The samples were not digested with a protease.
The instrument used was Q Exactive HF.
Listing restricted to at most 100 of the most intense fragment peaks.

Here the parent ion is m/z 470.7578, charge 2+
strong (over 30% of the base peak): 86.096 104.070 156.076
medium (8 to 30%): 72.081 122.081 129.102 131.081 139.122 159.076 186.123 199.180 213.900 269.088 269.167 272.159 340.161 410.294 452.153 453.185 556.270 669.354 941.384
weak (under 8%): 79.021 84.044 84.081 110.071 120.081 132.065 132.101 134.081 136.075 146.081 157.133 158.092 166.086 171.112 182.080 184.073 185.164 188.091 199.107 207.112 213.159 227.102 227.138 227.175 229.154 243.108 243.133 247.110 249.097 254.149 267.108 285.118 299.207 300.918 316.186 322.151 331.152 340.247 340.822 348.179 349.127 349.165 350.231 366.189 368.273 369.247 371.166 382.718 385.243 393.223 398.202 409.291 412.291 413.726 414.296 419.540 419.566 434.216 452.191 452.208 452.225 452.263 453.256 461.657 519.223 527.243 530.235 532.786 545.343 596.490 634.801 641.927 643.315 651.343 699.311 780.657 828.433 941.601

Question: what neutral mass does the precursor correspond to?
939.501 Da. Working: subtract the proton mass 1.00728 from the m/z, then multiply by 2.

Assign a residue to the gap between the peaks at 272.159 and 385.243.
For a gap of 113.084, the match is leucine or isoleucine (L/I), with residue mass 113.084.

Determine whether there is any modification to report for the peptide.
No modifications to list.

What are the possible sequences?
1) SAILSAIEH 99%

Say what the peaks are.
y1+ 156.076
y2+ 285.118
y3+ 398.202
y5+ 556.270
y6+ 669.354
b2+ 159.076
b3+ 272.159
b4+ 385.243
y2-H2O+ 267.108
y6-H2O+ 651.343
y7-H2O++ 382.718
b3-H2O+ 254.149
a2+ 131.081
imm E-H2O 84.044
imm L/I 86.096
imm H 110.071

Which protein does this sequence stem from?
Rho-related GTP-binding protein RhoV (RHOV, Q96L33, Homo sapiens), residues 200 to 208.

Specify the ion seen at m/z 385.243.
What appears at m/z 385.243 is b4+, namely the first 4 residues (SAIL), charge 1+.

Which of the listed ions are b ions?
b2, b3 and b4.